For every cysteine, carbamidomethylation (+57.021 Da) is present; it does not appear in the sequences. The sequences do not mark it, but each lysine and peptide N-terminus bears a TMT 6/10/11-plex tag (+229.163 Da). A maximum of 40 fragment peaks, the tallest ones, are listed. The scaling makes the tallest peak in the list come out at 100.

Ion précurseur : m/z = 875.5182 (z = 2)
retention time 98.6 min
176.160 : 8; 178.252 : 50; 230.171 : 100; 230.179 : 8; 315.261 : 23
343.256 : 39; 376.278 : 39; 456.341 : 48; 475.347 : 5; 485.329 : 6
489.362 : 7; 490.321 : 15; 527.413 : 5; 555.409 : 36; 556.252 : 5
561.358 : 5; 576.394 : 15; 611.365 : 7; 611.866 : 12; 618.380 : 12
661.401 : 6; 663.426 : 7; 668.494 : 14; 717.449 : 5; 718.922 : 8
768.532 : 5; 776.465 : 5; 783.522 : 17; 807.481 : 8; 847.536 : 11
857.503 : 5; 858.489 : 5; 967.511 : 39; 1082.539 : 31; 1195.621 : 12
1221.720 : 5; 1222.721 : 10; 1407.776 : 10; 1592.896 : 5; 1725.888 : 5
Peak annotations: 230.171 [whole tag] | 315.261 [a1] | 343.256 [b1] | 376.278 [y1] | 456.341 [b2] | 489.362 [y2] | 527.413 [a3] | 555.409 [b3] | 576.394 [y3] | 663.426 [y4] | 668.494 [b4] | 783.522 [b5] | 807.481 [y6] | 967.511 [y7] | 1082.539 [y8] | 1195.621 [y9] | 1407.776 [y11]
Hits:
* ILVIN(deam)CGSSSLK 99%
Chemical formula: C71[13C]8H138N16[15N]2O23S; Share of listed intensity explained: 68%; Bond coverage: 10 of 11; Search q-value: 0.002; Source protein: Acetate kinase (ackA, B8FRT2); Order not shown by the fragments: G7-S8

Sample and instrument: The sample derives from Desulfitobacterium hafniense DCB-2. Sample details: strain: DCB-2; material: cells; extract: OFF-Gel peptide fraction; fraction: 06. The protease here was trypsin. Tandem mass spectra were obtained on Orbitrap Fusion Lumos by means of HCD fragmentation.